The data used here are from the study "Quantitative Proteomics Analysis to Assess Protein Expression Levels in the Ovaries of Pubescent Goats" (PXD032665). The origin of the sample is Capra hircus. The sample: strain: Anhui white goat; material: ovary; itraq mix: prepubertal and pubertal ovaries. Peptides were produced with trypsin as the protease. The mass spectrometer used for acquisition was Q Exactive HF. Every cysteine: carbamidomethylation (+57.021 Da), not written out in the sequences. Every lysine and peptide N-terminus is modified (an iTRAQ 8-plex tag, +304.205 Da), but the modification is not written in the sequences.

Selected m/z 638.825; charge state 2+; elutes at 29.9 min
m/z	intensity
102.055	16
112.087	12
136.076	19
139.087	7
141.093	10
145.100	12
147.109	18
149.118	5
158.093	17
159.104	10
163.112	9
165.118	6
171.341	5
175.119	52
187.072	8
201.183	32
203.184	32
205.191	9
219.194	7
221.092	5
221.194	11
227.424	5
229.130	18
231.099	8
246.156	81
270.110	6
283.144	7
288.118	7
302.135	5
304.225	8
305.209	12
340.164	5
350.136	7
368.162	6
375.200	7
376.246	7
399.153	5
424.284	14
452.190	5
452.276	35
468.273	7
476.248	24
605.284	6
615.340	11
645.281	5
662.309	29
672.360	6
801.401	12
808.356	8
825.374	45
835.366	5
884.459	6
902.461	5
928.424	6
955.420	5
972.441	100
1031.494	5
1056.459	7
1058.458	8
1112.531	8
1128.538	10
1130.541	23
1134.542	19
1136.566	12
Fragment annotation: 175.12 = y1+, 246.16 = y2+, 375.20 = y3+, 476.25 = y4+, 605.28 = y5+, 662.31 = y6+, 825.37 = y7+, 452.28 = b1+, 615.34 = b2+, 672.36 = b3+, 801.40 = b4+, 902.46 = b5+, 1031.49 = b6+, 158.09 = y1-NH3+, 229.13 = y2-NH3+, 645.28 = y6-NH3+, 808.36 = y7-NH3+, 884.46 = b5-H2O+, 424.28 = a1+, 187.07 = internal GE, 221.09 = internal YG, 231.10 = internal ET, 270.11 = internal GET-H2O, 288.12 = internal GET, 302.14 = internal TEA, 350.14 = internal YGE, 102.06 = E immonium, 112.09 = R-NH3 immonium, 136.08 = Y immonium
Leading candidate: FYGETEAR
Certainty: very strong, 99%
Formula: C50[13C]7H85N14[15N]O18
Calculated mass: 1275.6402 Da
Matched intensity: 52%
Residues the ladder does not order: none